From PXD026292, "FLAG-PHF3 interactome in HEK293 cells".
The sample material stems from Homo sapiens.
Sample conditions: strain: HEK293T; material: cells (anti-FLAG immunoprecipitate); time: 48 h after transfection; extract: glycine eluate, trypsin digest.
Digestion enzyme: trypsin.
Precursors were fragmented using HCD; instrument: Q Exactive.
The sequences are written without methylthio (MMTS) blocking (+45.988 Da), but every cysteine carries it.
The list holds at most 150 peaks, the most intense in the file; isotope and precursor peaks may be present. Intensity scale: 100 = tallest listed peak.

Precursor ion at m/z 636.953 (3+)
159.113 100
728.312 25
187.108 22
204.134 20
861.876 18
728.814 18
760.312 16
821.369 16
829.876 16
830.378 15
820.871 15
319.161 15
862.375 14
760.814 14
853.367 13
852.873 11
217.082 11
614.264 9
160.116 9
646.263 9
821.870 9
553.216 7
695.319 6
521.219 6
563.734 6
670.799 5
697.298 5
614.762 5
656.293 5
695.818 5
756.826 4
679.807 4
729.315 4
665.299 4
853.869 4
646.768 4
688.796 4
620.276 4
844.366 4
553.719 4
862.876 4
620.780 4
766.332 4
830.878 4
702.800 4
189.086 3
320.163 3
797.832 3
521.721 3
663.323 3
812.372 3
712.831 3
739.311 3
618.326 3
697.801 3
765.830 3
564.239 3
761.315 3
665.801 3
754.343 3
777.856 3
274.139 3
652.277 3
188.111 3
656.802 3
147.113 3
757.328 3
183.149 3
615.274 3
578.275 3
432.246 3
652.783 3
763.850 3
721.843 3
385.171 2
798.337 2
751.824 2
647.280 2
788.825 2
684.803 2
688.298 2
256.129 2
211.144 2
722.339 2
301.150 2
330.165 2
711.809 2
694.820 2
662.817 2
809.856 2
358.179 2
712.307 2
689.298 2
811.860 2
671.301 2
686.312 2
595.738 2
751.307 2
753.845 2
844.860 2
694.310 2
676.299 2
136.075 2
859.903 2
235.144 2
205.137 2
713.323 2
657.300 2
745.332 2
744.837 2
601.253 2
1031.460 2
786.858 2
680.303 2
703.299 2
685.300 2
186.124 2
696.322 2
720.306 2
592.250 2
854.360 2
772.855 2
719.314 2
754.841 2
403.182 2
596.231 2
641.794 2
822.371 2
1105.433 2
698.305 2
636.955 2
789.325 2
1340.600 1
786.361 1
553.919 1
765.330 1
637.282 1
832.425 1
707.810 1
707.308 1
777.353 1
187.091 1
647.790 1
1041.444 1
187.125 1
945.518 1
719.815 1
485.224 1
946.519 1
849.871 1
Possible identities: unassigned
Neutral mass: 1907.837 Da